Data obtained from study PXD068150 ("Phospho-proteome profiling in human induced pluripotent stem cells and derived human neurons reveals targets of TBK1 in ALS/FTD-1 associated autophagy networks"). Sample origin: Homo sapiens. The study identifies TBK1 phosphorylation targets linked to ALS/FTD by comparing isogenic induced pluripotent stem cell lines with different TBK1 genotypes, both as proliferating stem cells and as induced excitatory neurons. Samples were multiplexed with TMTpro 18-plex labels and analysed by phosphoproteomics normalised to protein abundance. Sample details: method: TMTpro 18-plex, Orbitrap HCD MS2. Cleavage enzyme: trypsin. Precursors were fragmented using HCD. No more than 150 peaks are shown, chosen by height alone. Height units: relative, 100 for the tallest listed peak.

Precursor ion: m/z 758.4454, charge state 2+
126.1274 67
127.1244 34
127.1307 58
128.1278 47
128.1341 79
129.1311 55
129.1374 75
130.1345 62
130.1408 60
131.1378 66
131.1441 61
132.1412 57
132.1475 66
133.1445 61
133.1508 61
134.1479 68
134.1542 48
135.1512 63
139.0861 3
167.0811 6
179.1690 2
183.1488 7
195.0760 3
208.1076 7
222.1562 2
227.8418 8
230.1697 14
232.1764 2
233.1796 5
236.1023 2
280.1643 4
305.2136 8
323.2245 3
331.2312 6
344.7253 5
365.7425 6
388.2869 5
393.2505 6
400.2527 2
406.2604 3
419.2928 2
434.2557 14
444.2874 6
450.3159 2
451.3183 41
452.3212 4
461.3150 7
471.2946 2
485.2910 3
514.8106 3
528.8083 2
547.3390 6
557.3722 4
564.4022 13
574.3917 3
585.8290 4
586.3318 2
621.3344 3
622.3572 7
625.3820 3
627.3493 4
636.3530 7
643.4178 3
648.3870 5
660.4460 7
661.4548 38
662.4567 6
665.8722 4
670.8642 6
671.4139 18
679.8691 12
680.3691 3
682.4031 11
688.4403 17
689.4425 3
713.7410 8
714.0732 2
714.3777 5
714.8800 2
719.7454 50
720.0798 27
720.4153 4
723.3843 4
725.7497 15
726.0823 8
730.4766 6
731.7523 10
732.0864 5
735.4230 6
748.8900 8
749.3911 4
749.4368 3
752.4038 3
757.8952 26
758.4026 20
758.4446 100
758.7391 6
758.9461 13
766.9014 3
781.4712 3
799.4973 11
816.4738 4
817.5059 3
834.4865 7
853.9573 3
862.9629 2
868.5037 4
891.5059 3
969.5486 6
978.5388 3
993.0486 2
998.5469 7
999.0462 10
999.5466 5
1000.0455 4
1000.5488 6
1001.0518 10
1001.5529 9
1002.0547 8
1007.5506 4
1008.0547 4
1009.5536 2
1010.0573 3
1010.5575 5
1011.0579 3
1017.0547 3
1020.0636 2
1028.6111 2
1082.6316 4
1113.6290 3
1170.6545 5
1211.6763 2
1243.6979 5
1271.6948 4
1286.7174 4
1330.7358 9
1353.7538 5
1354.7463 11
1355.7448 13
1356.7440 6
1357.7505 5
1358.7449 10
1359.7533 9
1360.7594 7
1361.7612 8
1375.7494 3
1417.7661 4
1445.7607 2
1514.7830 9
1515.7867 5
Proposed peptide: [+304.2071]-EITSVGSSK[+304.2071]
Chance of being right: 99%
Formula: C53[13C]14H116N12[15N]4O22
Mass error: -2.6 ppm
Intensity explained: 64%
Cleavages seen: 8 of 8
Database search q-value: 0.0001
Protein match: Translation initiation factor eIF2B subunit delta (EIF2B4, Q9UI10)
Residues: 283-291
Protein's organism: Homo sapiens
Measured neutral mass: 1514.876 Da
Order taken from the database: none
Marked peaks: p++ 758.4446; reporter 128.1341; reporter 129.1374; reporter 134.1479; reporter 126.1274; reporter 132.1475; reporter 131.1378; reporter 135.1512; reporter 130.1345; reporter 133.1445; reporter 131.1441; reporter 133.1508; reporter 130.1408; reporter 127.1307; reporter 132.1412; reporter 129.1311; reporter 134.1542; reporter 128.1278; y1 451.3183; reporter 127.1244; b1 434.2557; p++ iso1 758.9461; y4 682.4031; whole tag 305.2136; b5 834.4865; b4 735.4230; y7 969.5486; b2 547.3390; b3 648.3870; y6 868.5037; y1 iso1 452.3212; b5-H2O 816.4738; y8 1082.6316; y5 781.4712; y3 625.3820; b6 891.5059; b7 978.5388; p-H2O++ 749.4368; a1 406.2604